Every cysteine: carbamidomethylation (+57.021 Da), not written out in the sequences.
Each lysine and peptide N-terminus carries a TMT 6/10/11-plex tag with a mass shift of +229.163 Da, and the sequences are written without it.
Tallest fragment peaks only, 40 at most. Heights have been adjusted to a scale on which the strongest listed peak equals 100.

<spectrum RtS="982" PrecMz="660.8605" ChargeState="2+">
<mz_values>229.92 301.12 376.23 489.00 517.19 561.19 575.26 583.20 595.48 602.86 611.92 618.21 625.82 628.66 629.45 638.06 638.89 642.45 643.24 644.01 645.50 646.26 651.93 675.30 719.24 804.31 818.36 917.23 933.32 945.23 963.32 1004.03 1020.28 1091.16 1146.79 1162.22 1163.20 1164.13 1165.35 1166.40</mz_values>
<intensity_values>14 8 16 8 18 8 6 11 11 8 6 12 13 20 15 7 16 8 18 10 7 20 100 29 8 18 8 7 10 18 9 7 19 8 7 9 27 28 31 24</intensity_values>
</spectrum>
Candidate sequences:
  ASEEGGGQK, probability 0.99
Modifications: only the fixed ones
Calculated monoisotopic mass: 1319.7087 Da
Error: -1.7 ppm
Backbone bonds with an ion: 7 of 8
Protein match: Golgi membrane protein 1 (Golm1, Q91XA2)
Position in protein: 318-326
Organism: Mus musculus
Stretches of unproven order: G7-Q8
Annotated peaks: 301.12: b1, 376.23: y1, 517.19: b3, 561.19: y3, 618.21: y4, 646.26: b4, 651.93: precursor-H2O 2+, 675.30: y5, 804.31: y6, 933.32: y7, 945.23: b8, 1020.28: y8

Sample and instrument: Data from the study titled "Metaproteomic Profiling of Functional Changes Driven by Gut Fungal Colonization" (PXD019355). This one is from Mus musculus. Proteolysis was carried out with trypsin. Peptides were fragmented with CID and the spectra were recorded on Orbitrap Fusion Lumos. MS2 resolution: low (0.5 m/z tolerance).